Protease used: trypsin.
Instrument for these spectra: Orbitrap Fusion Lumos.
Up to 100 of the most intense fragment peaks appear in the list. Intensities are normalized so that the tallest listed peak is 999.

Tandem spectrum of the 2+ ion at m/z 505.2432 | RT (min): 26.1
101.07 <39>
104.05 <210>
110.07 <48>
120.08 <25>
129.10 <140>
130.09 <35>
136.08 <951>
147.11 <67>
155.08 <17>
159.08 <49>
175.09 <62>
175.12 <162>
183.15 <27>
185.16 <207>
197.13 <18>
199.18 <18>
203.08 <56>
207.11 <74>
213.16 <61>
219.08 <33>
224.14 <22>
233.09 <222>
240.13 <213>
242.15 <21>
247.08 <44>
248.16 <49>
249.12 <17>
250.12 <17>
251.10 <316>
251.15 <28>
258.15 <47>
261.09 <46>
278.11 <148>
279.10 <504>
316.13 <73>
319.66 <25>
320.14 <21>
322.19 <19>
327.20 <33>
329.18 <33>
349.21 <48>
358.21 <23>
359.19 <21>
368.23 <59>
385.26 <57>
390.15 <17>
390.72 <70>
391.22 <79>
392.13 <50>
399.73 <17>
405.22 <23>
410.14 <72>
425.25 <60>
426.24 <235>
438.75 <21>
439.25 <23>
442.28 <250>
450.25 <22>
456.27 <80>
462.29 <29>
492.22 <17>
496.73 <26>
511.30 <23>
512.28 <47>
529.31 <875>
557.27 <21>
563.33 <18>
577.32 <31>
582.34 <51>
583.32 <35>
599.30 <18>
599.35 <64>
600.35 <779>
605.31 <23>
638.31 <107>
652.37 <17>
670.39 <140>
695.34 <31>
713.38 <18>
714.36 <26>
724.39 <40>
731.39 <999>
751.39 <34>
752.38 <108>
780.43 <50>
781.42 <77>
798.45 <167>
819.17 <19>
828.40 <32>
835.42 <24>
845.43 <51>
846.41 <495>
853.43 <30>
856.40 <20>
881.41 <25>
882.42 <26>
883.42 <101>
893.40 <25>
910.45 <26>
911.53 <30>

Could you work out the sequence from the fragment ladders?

Precursor m/z 505.2432, charge 2+, neutral mass 1008.472 Da.

From a start of water plus a proton (19.018), the y ions read from the C-terminal end:
y1 175.12: +156.10 = R
y3 385.26: +210.14 = perhaps L/I + P (order unknown)
y4 442.28: +57.02 = G
y5 529.31: +87.03 = S
y6 600.35: +71.04 = A
y7 731.39: +131.04 = M
y8 846.41: +115.02 = possibly D
Intact peptide (MH+) less the final y ion: 163.07 = Y

We read the b series from the N-terminus, starting from a proton (1.007):
b2 279.10: +278.09 = perhaps D + Y, or F + M, or M + M(+15.99) (order unknown)
b3 410.14: +131.04 = M

The steps fix Y<115.02>MASG<210.14>R, where a mass stands for residues that they leave open.

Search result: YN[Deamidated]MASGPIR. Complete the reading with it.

115.02 = N[Deamidated] (calculated 115.027)
210.14 = PI (calculated 210.137)
The peptide's calculated mass is 1008.470 Da.

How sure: almost certain
Annotated peaks: {"175.12": "y1", "385.26": "y3", "442.28": "y4", "529.31": "y5", "600.35": "y6", "731.39": "y7", "846.41": "y8", "279.10": "b2", "410.14": "b3", "368.23": "y3-NH3", "425.25": "y4-NH3", "511.30": "y5-H2O", "512.28": "y5-NH3", "582.34": "y6-H2O", "583.32": "y6-NH3", "713.38": "y7-H2O", "714.36": "y7-NH3", "828.40": "y8-H2O", "261.09": "b2-H2O", "392.13": "b3-H2O", "251.10": "a2", "496.73": "precursor-NH3(2+)", "155.08": "int. GP", "159.08": "int. AS", "175.09": "int. MA-CO", "203.08": "int. MA", "219.08": "int. N[Deamidated]M-CO", "247.08": "int. N[Deamidated]M", "104.05": "imm M", "136.08": "imm Y"}